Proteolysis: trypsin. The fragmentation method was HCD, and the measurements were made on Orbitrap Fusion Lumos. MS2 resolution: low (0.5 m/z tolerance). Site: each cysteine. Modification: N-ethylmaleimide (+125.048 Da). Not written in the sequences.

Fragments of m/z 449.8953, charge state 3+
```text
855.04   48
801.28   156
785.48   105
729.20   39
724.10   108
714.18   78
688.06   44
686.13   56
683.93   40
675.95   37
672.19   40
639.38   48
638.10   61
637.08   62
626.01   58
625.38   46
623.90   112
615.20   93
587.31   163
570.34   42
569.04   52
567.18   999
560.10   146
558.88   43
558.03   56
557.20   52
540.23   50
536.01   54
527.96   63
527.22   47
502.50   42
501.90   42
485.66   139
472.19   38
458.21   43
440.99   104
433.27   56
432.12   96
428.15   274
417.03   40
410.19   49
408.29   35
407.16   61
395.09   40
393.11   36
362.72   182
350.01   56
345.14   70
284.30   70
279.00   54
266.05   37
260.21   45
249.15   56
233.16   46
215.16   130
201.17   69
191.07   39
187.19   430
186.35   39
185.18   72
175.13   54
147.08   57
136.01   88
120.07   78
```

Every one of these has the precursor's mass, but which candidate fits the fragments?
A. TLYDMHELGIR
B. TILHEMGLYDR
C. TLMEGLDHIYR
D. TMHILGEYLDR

Candidate A. How many b and y ions does each candidate match? 13 for A, 7 for B, 7 for C and 7 for D.

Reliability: almost certain, 99%
Peak annotations: 136.01 Imm-Y; 175.13 y1; 187.19 a2; 215.16 b2; 345.14 y3; 362.72 y6++; 428.15 y7++; 458.21 y4; 485.66 y8++; 567.18 y9++; 587.31 y5 or b10++; 615.20 y10-NH3++ or y10-H2O++; 623.90 y10++; 724.10 y6